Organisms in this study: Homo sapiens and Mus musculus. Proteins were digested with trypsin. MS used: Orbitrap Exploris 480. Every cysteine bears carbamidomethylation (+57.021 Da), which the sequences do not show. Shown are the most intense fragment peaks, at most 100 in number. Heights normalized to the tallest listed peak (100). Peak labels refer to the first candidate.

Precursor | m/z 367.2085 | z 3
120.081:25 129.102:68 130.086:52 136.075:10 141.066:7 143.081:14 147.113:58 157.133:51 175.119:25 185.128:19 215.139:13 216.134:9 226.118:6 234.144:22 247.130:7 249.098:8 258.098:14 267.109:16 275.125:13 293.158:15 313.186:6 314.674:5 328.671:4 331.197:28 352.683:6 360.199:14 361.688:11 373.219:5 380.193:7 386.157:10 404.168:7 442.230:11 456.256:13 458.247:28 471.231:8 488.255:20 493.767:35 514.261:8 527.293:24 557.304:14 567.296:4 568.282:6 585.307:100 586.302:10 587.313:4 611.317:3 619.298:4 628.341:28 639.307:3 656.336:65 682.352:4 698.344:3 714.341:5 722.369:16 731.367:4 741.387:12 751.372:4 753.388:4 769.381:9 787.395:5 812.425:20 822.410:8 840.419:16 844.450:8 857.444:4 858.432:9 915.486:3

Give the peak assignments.
mz,ion
147.11,y1
234.14,y2
331.20,y3
731.37,y6
844.45,y7
915.49,y8
458.25,y8++
493.77,y9++
185.13,b2
129.10,y1-H2O
130.09,y1-NH3
216.13,y2-H2O
313.19,y3-H2O
442.23,y4-H2O
714.34,y6-NH3
157.13,a2
456.26,internal ALRD
514.26,internal LRDE

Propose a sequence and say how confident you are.
LAALRDEPSK (very strong)

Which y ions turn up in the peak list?
y1, y2, y3, y6, y7, y8 and y9.